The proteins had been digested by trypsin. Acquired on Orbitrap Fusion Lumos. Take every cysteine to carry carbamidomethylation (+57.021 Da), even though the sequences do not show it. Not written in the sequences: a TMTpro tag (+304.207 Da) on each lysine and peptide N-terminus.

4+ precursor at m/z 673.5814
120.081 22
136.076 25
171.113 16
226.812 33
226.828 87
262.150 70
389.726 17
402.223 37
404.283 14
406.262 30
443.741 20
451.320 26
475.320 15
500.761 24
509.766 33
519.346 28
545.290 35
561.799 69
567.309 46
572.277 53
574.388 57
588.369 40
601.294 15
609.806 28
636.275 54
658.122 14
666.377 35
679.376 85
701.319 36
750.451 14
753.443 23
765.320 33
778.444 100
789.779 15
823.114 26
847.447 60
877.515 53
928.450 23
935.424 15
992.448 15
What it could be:
1) TLCVVQEGFPTYGGLEGGAM(+15.99)ER | high, 90%
Mods: oxidation on M20; Monoisotopic mass: 2690.3005 Da; Error: -1.5 ppm; Explained intensity: 41%; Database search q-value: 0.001; Measured neutral mass: 2690.296 Da
Assignments: 636.275 = y6; 765.320 = y7; 935.424 = y9; 992.448 = y10; 406.262 = b1; 519.346 = b2; 679.376 = b3; 778.444 = b4; 877.515 = b5; 572.277 = y6-CH4SO; 701.319 = y7-CH4SO; 928.450 = y10-CH4SO; 750.451 = a4; 120.081 = imm. F; 136.076 = imm. Y